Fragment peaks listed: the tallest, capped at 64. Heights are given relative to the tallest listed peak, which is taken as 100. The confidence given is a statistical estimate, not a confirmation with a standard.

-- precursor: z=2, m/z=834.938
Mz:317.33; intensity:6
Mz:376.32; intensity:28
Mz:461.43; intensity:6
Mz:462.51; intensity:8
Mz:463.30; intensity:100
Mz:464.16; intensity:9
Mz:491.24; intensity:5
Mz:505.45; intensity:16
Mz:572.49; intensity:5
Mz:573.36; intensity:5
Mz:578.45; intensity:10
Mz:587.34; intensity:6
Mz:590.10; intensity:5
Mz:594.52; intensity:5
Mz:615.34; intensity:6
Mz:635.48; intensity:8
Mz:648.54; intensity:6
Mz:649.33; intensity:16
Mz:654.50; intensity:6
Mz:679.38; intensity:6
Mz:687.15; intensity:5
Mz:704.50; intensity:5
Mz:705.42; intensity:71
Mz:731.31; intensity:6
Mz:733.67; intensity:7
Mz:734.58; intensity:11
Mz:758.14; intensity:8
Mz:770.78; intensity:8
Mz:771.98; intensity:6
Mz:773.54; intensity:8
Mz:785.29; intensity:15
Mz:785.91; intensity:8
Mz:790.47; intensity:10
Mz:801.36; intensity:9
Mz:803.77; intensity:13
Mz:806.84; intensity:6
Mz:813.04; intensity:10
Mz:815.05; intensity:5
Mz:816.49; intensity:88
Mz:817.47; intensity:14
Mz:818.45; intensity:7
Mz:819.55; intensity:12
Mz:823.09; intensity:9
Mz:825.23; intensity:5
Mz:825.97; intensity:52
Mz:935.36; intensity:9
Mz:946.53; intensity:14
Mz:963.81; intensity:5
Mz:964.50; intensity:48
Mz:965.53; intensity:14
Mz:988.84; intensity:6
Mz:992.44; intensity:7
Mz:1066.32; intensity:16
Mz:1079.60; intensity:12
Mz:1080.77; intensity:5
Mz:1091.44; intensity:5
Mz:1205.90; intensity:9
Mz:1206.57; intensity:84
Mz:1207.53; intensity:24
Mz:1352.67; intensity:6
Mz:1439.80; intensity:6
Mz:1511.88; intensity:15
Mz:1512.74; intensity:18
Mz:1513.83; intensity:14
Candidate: [TMT6plex]-SSSVDETGVDSK[TMT6plex]
ID confidence: high, 99%
Elemental formula: C63[13C]8H119N15[15N]2O28
Calculated mass: 1667.8620 Da
Share of listed intensity explained: 62%
Bond coverage: 8 of 11
Organism: Homo sapiens
Observed mass: 1667.861 Da
Cleavage: one end was not made by the enzyme
Order not fixed by the main ion series: E6-T7, S11-K12
Ions assigned: 317.33 = b(1), 376.32 = y(1) or a(2), 463.30 = a(3) or y(2), 491.24 = b(3), 572.49 = b(4)-H2O, 578.45 = y(3), 590.10 = y(9)++, 705.42 = b(5), 734.58 = y(5), 816.49 = b(6)-H2O, 825.97 = parent-H2O++, 935.36 = b(7), 946.53 = y(7)-H2O, 964.50 = y(7), 965.53 = y(7) iso1, 992.44 = b(8), 1079.60 = y(8), 1080.77 = y(8) iso1, 1091.44 = b(9), 1206.57 = b(10), 1207.53 = b(10) iso1, 1352.67 = y(11)

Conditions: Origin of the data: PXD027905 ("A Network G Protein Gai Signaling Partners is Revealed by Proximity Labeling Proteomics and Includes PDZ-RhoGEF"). Taxon: Homo sapiens. The digestion used trypsin. MS/MS on Orbitrap Fusion, fragmentation by CID. Fragment masses are of low resolution, good to about 0.5 m/z.